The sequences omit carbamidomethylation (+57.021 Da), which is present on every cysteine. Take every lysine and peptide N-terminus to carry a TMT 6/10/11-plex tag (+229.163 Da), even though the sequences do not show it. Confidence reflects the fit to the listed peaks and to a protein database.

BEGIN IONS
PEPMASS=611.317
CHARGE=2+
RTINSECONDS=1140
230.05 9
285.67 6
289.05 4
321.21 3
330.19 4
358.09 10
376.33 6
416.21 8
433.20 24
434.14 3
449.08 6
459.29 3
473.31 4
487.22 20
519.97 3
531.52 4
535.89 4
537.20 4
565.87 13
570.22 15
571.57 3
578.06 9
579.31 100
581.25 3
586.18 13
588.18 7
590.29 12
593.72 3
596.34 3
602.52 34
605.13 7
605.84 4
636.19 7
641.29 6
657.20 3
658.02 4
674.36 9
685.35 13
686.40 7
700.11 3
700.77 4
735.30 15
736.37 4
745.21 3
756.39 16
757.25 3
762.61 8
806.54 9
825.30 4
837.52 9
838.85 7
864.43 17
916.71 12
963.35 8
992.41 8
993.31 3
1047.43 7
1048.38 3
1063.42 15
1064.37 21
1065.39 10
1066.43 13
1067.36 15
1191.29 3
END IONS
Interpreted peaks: 289.05: y2-NH3, 330.19: a1, 358.09: b1, 433.20: y7²⁺, 449.08: y3-NH3, 459.29: a2, 487.22: b2, 537.20: y4, 586.18: b3, 602.52: p-H2O²⁺, 636.19: y5, 685.35: b4, 686.40: b4 M+1, 735.30: y6, 736.37: y6 M+1, 756.39: b5, 757.25: b5 M+1, 864.43: y7, 1047.43: b7, 1048.38: b7 M+1
Rank 1: QEVVACMR - high, 99%
Molecular formula: C47[13C]4H89N14[15N]O15S2 | Calculated monoisotopic mass: 1220.6209 Da | Intensity explained: 35% | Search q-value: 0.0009 | Residues the ladder does not order: C6-M7

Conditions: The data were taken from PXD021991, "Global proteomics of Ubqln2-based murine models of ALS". The study's record names Homo sapiens and Mus musculus. The protein sample was treated with trypsin for digestion. Dissociation method: CID. Fragments were measured at unit resolution, so match them within 0.5 m/z.